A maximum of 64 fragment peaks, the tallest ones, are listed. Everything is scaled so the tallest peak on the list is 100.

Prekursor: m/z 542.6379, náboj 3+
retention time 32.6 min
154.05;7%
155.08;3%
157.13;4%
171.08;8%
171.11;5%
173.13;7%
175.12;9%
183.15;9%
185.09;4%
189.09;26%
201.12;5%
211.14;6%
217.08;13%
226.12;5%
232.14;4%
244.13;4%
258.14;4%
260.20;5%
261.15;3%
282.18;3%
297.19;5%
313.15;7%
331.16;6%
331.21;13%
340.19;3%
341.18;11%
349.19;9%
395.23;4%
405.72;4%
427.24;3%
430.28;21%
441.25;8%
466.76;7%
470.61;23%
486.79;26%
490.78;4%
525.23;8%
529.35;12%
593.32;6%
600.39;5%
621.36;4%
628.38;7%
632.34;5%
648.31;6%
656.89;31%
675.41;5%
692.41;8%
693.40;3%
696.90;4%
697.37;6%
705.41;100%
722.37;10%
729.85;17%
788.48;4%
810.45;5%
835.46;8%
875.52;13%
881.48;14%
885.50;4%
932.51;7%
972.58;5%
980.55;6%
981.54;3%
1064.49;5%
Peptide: SEPGTIRGDLAVVVGR
Certainty: very strong
Chemical formula: C69H120N22O23
Calculated mass: 1624.8897 Da
Error: +1.4 ppm
Matched intensity: 47%
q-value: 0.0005
Order not shown by the fragments: S1-E2, T5-R7, G8-L10
Annotated peaks:
- 155.08: PG internal
- 171.11: AV internal
- 175.12: y1
- 189.09: a2
- 217.08: b2
- 232.14: y2
- 331.21: y3
- 430.28: y4
- 470.61: y14^3+
- 529.35: y5
- 600.39: y6
- 628.38: y12^2+
- 656.89: y13^2+
- 696.90: y14-17^2+
- 705.41: y14^2+
- 885.50: y9

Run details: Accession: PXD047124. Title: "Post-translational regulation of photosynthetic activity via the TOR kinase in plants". Organism(s): Nicotiana benthamiana. Sample conditions: material: leaf. The digest was prepared with trypsin. Mass spectrometer Q Exactive, fragmentation HCD.